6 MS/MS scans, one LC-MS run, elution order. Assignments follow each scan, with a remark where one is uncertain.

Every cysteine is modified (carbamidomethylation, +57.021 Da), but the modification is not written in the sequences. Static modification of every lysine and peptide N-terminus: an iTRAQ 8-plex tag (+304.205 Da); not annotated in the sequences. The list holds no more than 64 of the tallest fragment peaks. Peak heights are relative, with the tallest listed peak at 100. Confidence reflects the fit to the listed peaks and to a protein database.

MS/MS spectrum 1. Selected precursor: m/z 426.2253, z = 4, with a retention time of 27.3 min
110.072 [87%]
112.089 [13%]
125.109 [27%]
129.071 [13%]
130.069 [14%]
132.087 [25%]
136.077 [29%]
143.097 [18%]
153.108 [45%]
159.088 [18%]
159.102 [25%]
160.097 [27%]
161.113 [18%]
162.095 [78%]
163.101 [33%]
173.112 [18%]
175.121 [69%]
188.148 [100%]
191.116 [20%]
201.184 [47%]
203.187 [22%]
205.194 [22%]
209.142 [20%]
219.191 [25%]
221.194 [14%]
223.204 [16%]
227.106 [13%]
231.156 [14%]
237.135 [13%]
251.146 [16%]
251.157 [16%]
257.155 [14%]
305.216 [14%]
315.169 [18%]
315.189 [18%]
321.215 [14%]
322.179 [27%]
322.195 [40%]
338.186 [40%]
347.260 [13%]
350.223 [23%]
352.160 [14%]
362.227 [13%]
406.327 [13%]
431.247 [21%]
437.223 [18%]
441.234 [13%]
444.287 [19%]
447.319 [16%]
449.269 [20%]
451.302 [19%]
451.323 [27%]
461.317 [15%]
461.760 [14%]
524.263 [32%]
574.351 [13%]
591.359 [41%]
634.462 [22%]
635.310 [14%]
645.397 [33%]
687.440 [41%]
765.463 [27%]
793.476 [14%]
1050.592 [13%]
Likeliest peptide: RQGFEQQWYR
Estimated probability: 65%
Other possibilities: none of these, 35%
Precursor neutral mass: 1700.872 Da
Peak annotations:
110.072 [87%] n/a
112.089 [13%] immonium R-NH3
125.109 [27%] n/a
129.071 [13%] n/a
130.069 [14%] n/a
132.087 [25%] n/a
136.077 [29%] immonium Y
143.097 [18%] n/a
153.108 [45%] n/a
159.088 [18%] n/a
159.102 [25%] n/a
160.097 [27%] n/a
161.113 [18%] n/a
162.095 [78%] n/a
163.101 [33%] n/a
173.112 [18%] n/a
175.121 [69%] y1
188.148 [100%] n/a
191.116 [20%] n/a
201.184 [47%] n/a
203.187 [22%] n/a
205.194 [22%] n/a
209.142 [20%] n/a
219.191 [25%] n/a
221.194 [14%] n/a
223.204 [16%] n/a
227.106 [13%] n/a
231.156 [14%] n/a
237.135 [13%] n/a
251.146 [16%] n/a
251.157 [16%] n/a
257.155 [14%] n/a
305.216 [14%] cleaved tag
315.169 [18%] n/a
315.189 [18%] b3-NH3^2
321.215 [14%] n/a
322.179 [27%] n/a
322.195 [40%] n/a
338.186 [40%] y2
347.260 [13%] n/a
350.223 [23%] n/a
352.160 [14%] n/a
362.227 [13%] n/a
406.327 [13%] n/a
431.247 [21%] n/a
437.223 [18%] n/a
441.234 [13%] n/a
444.287 [19%] n/a
447.319 [16%] n/a
449.269 [20%] n/a
451.302 [19%] n/a
451.323 [27%] n/a
461.317 [15%] b1
461.760 [14%] b5^2
524.263 [32%] y3
574.351 [13%] n/a
591.359 [41%] n/a
634.462 [22%] n/a
635.310 [14%] y4-NH3
645.397 [33%] n/a
687.440 [41%] n/a
765.463 [27%] n/a
793.476 [14%] b4
1050.592 [13%] b6

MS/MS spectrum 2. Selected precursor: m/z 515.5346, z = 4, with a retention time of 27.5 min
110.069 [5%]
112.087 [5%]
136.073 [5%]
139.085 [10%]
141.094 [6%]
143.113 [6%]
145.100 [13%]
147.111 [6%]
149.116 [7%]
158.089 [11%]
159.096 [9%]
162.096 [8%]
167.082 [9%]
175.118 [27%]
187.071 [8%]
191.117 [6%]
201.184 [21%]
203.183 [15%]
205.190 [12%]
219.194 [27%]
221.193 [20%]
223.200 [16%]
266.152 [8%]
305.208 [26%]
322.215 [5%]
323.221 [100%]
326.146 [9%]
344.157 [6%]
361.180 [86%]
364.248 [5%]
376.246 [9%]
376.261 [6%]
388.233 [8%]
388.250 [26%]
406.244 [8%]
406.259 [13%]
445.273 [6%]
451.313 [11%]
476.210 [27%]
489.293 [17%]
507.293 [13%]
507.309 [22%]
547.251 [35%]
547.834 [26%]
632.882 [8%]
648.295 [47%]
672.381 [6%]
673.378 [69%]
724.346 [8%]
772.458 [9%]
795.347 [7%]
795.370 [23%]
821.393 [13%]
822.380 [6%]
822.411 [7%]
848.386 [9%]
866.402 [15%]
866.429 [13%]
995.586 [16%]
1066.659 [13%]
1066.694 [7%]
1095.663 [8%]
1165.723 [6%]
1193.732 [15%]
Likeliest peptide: AVEDSKPYWEAR
Estimated probability: 30%
Other possibilities: TLITKGCEGEADR isolated at M+1, 15%; none of these, 55%
The evidence is split between these peptides.
Precursor neutral mass: 2058.109 Da
Peak annotations (first sequence):
110.069 [5%] n/a
112.087 [5%] immonium R-NH3
136.073 [5%] n/a
139.085 [10%] n/a
141.094 [6%] n/a
143.113 [6%] n/a
145.100 [13%] n/a
147.111 [6%] n/a
149.116 [7%] n/a
158.089 [11%] n/a
159.096 [9%] n/a
162.096 [8%] n/a
167.082 [9%] n/a
175.118 [27%] y1
187.071 [8%] n/a
191.117 [6%] n/a
201.184 [21%] n/a
203.183 [15%] n/a
205.190 [12%] n/a
219.194 [27%] n/a
221.193 [20%] n/a
223.200 [16%] n/a
266.152 [8%] n/a
305.208 [26%] n/a
322.215 [5%] n/a
323.221 [100%] n/a
326.146 [9%] n/a
344.157 [6%] n/a
361.180 [86%] n/a
364.248 [5%] n/a
376.246 [9%] b1
376.261 [6%] n/a
388.233 [8%] n/a
388.250 [26%] n/a
406.244 [8%] n/a
406.259 [13%] n/a
445.273 [6%] n/a
451.313 [11%] n/a
476.210 [27%] n/a
489.293 [17%] n/a
507.293 [13%] n/a
507.309 [22%] n/a
547.251 [35%] n/a
547.834 [26%] n/a
632.882 [8%] n/a
648.295 [47%] n/a
672.381 [6%] n/a
673.378 [69%] n/a
724.346 [8%] y5
772.458 [9%] n/a
795.347 [7%] n/a
795.370 [23%] n/a
821.393 [13%] y6
822.380 [6%] n/a
822.411 [7%] n/a
848.386 [9%] n/a
866.402 [15%] n/a
866.429 [13%] n/a
995.586 [16%] n/a
1066.659 [13%] n/a
1066.694 [7%] n/a
1095.663 [8%] n/a
1165.723 [6%] n/a
1193.732 [15%] n/a

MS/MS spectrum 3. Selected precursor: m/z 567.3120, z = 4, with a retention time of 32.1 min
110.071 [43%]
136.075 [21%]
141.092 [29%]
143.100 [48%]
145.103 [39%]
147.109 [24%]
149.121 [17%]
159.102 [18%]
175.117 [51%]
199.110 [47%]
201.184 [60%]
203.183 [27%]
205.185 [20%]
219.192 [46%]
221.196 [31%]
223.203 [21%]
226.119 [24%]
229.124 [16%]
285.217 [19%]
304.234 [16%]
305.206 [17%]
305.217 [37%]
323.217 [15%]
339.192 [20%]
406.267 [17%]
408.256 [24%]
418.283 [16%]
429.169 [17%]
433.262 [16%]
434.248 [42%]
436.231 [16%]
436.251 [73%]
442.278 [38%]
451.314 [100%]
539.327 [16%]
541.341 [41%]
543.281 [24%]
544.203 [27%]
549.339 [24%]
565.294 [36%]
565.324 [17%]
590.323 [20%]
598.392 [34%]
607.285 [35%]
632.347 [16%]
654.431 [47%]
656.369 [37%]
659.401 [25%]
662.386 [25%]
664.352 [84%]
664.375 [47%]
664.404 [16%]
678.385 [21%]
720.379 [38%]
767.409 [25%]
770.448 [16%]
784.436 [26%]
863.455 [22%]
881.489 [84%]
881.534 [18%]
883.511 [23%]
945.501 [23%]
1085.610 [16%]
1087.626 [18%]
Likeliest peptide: unassigned
Precursor neutral mass: 2265.219 Da

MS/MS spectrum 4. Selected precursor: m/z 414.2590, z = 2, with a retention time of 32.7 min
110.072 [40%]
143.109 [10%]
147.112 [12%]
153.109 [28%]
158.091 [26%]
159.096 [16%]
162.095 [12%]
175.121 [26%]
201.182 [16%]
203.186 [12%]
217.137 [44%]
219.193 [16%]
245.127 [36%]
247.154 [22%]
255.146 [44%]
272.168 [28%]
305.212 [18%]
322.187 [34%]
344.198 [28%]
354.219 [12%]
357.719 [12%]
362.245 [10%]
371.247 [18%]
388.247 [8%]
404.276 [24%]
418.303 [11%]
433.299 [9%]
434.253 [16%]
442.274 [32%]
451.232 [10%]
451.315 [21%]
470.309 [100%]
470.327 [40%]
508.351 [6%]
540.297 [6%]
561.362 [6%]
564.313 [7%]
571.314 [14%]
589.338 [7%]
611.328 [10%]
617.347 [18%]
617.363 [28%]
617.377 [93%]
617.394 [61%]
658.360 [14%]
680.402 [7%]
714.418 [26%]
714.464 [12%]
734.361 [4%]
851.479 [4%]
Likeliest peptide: no reliable match
Precursor neutral mass: 826.503 Da

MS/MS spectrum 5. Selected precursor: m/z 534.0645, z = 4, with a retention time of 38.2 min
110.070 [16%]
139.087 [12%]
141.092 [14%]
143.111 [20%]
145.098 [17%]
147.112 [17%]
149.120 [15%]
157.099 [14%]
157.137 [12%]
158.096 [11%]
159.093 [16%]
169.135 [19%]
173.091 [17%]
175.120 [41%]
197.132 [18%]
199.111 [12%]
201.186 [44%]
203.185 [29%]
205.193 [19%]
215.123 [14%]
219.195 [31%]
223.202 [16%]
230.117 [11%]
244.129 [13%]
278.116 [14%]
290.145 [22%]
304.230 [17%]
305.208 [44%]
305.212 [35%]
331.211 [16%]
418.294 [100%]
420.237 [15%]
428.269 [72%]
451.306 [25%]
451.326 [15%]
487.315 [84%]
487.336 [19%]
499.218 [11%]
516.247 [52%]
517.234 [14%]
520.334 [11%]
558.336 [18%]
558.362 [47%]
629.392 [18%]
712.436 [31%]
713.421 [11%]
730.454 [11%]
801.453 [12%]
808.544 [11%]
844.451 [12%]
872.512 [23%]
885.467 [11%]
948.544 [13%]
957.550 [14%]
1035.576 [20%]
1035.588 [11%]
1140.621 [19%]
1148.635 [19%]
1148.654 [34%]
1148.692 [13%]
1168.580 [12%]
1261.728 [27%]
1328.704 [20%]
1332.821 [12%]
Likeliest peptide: APLGSAFSSVLAARAVGVR
Estimated probability: 80%
Other possibilities: none of these, 20%
Precursor neutral mass: 2132.229 Da
Peak annotations:
110.070 [16%] n/a
139.087 [12%] n/a
141.092 [14%] n/a
143.111 [20%] n/a
145.098 [17%] n/a
147.112 [17%] n/a
149.120 [15%] n/a
157.099 [14%] n/a
157.137 [12%] n/a
158.096 [11%] n/a
159.093 [16%] n/a
169.135 [19%] n/a
173.091 [17%] n/a
175.120 [41%] y1
197.132 [18%] n/a
199.111 [12%] n/a
201.186 [44%] n/a
203.185 [29%] n/a
205.193 [19%] n/a
215.123 [14%] n/a
219.195 [31%] n/a
223.202 [16%] n/a
230.117 [11%] n/a
244.129 [13%] n/a
278.116 [14%] n/a
290.145 [22%] n/a
304.230 [17%] n/a
305.208 [44%] n/a
305.212 [35%] cleaved tag
331.211 [16%] y3
418.294 [100%] n/a
420.237 [15%] n/a
428.269 [72%] n/a
451.306 [25%] n/a
451.326 [15%] n/a
487.315 [84%] n/a
487.336 [19%] n/a
499.218 [11%] n/a
516.247 [52%] n/a
517.234 [14%] n/a
520.334 [11%] n/a
558.336 [18%] n/a
558.362 [47%] n/a
629.392 [18%] n/a
712.436 [31%] b5-H2O
713.421 [11%] n/a
730.454 [11%] b5
801.453 [12%] n/a
808.544 [11%] n/a
844.451 [12%] n/a
872.512 [23%] n/a
885.467 [11%] n/a
948.544 [13%] b7
957.550 [14%] n/a
1035.576 [20%] b8
1035.588 [11%] n/a
1140.621 [19%] n/a
1148.635 [19%] n/a
1148.654 [34%] n/a
1148.692 [13%] n/a
1168.580 [12%] n/a
1261.728 [27%] n/a
1328.704 [20%] n/a
1332.821 [12%] n/a

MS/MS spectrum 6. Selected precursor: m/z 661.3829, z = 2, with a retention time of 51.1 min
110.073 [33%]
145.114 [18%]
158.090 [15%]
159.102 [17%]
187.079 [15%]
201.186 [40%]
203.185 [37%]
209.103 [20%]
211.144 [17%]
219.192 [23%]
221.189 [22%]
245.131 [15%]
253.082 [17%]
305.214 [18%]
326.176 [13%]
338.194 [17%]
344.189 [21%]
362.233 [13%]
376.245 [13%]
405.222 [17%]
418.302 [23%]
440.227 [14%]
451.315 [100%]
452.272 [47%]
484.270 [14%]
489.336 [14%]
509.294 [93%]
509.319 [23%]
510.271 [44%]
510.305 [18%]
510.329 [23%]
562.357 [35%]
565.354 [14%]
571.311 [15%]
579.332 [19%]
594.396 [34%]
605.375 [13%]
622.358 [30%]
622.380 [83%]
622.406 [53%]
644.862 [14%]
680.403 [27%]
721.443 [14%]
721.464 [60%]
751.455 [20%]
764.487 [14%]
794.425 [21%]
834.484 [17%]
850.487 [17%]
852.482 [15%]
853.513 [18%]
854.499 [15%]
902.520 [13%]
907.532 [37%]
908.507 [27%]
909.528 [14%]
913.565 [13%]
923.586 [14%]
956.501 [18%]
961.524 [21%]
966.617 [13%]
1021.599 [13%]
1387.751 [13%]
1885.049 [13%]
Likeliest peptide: unknown
Precursor neutral mass: 1320.751 Da

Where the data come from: The analysed material came from Felis catus. The sample: time: 7 days post-infection. Protease: trypsin. The mass spectrometer was TripleTOF 5600.